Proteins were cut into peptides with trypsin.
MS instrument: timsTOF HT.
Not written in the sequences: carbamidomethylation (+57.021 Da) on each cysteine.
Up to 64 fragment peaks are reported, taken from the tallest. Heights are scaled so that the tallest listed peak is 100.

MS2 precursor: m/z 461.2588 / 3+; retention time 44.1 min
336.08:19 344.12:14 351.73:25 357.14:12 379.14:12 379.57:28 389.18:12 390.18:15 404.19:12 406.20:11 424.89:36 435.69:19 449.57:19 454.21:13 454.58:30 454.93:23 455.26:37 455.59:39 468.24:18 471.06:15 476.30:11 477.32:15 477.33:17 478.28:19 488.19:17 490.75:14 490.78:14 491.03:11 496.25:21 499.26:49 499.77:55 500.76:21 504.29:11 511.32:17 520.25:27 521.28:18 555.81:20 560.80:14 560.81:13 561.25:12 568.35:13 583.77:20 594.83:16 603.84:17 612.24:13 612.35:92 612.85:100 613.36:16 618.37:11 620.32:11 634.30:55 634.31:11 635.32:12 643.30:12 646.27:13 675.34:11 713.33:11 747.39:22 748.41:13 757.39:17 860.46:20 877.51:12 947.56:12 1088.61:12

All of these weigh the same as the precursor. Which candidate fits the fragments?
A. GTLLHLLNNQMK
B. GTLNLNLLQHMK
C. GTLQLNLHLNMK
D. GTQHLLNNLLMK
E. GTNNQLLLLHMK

Answer: A, GTLLHLLNNQMK. Count of matched b and y ions: 8 for A, 2 for B, 3 for C, 2 for D and 1 for E.

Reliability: 99%
Peak assignments: 406.20 is y3, 520.25 is y4, 634.30 is y5, 747.39 is y6, 860.46 is y7, 499.26 is y8++, 555.81 is y9++, 612.35 is y10++, 389.18 is y3-NH3, 490.75 is y8-NH3++, 603.84 is y10-NH3++, 504.29 is b5-H2O, 455.26 is parent-H2O+++, 455.59 is parent-NH3+++, 477.32 is int(LLHL), 488.19 is int(NNQM), 499.77 is y8++ M+1, 612.85 is y10++ M+1